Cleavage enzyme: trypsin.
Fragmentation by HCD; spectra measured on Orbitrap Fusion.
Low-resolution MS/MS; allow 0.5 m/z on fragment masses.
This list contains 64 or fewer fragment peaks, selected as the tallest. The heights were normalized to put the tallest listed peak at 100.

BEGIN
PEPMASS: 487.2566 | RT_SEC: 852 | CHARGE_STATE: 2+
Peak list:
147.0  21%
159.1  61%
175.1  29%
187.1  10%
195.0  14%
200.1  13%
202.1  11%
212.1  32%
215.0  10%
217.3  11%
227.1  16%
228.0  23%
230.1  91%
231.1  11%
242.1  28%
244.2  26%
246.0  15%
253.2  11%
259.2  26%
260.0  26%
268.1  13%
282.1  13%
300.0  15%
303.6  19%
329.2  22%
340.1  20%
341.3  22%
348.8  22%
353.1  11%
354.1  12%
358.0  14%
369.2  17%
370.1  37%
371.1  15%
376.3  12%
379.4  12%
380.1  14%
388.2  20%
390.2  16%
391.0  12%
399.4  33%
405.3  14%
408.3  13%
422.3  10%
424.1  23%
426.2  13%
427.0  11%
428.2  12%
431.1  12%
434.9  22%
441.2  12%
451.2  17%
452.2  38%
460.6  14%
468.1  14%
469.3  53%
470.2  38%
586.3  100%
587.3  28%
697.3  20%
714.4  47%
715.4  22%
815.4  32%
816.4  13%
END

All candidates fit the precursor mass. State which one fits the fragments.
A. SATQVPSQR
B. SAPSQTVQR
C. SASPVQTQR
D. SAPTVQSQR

Select A (SATQVPSQR). b and y ions matched: 12 for A, 5 for B, 6 for C and 7 for D.

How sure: secure
Fragment annotation: {"175.1": "y1", "390.2": "y3", "586.3": "y5", "714.4": "y6", "815.4": "y7", "408.3": "y7^2+", "159.1": "b2", "388.2": "b4", "242.1": "b3-H2O", "370.1": "b4-H2O", "587.3": "y5 isotope", "715.4": "y6 isotope", "816.4": "y7 isotope"}